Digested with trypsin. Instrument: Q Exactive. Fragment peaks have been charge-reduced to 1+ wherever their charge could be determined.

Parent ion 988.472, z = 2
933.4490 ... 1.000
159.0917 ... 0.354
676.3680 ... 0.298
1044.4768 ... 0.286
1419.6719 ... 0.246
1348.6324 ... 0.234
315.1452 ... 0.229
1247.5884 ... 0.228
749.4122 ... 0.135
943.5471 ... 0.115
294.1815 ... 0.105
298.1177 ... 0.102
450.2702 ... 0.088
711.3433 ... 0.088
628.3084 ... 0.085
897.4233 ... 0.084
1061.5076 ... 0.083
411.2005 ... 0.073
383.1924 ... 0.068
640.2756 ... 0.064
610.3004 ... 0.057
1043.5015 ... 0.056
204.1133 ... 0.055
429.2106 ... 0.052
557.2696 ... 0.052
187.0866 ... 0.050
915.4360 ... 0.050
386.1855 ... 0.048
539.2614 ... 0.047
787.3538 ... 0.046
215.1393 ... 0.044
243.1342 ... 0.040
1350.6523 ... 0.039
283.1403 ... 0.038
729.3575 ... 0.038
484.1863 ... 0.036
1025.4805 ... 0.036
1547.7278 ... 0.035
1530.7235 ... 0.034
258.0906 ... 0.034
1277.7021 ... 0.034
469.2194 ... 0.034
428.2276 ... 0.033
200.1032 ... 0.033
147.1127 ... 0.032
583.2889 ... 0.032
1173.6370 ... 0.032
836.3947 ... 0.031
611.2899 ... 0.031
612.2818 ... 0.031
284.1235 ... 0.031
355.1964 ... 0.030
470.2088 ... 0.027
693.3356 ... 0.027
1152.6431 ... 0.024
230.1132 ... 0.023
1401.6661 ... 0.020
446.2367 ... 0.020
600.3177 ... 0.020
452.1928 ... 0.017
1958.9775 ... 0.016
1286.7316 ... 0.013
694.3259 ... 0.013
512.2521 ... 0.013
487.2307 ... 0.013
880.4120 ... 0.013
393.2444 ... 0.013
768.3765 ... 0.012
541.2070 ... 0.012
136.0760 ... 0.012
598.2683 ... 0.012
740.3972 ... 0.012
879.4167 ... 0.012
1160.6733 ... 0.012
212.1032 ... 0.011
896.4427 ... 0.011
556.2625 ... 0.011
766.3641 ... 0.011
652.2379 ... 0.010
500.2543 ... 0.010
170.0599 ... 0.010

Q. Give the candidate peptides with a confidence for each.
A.
#1 ELWQATWQPC[Carbamidomethyl]PEGVFK, 0.99

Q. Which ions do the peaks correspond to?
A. 147.1127 y1 | 294.1815 y2 | 450.2702 y4 | 676.3680 y6 | 836.3947 y7 | 933.4490 y8 | 1061.5076 y9 | 1247.5884 y10 | 1348.6324 y11 | 1419.6719 y12 | 1547.7278 y13 | 243.1342 b2 | 429.2106 b3 | 557.2696 b4 | 628.3084 b5 | 729.3575 b6 | 915.4360 b7 | 1043.5015 b8 | 1044.4768 y9-NH3 | 1401.6661 y12-H2O | 411.2005 b3-H2O | 539.2614 b4-H2O | 610.3004 b5-H2O | 711.3433 b6-H2O | 897.4233 b7-H2O | 1025.4805 b8-H2O | 215.1393 a2 | 600.3177 a5 | 200.1032 internal QA | 258.0906 internal PC[Carbamidomethyl] | 284.1235 internal PEG | 315.1452 internal WQ | 383.1924 internal PEGV | 428.2276 internal LWQ | 484.1863 internal PC[Carbamidomethyl]PE | 487.2307 internal WQAT | 541.2070 internal PC[Carbamidomethyl]PEG | 640.2756 internal PC[Carbamidomethyl]PEGV | 159.0917 imm. W

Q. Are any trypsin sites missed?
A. None present.

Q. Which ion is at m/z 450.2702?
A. What appears at m/z 450.2702 is y4, namely the last 4 residues (GVFK), charge 1+.